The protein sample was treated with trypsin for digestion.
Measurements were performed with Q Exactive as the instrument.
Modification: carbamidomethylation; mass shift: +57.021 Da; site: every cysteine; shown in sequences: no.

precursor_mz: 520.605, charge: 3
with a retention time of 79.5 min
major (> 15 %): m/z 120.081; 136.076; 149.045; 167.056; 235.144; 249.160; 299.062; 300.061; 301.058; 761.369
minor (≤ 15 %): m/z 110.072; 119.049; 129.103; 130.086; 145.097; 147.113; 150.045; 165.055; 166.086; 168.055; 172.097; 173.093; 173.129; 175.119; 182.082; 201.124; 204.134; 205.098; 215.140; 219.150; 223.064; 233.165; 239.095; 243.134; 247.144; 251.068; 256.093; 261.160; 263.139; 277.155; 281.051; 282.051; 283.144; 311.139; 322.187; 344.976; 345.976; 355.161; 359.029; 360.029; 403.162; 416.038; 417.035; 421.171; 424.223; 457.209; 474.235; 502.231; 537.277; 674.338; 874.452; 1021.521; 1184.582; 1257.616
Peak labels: immonium Y at 136.076; immonium F at 120.081; a2 at 235.144; y6 at 761.369; y7 at 874.452; y8 at 1021.521; b2 at 263.139; immonium H at 110.072; y1 at 175.119; y5 at 674.338; y4 at 537.277; y9 at 1184.582; y2 at 322.187; int(IYF) at 424.223
Sequence: VYIYFLSHNTFR [99%]
Formula: C76H106N18O18
Calculated monoisotopic mass: 1558.7932 Da
Explained intensity: 40%
Residues whose order the peaks leave open: V1-Y2, N9-T10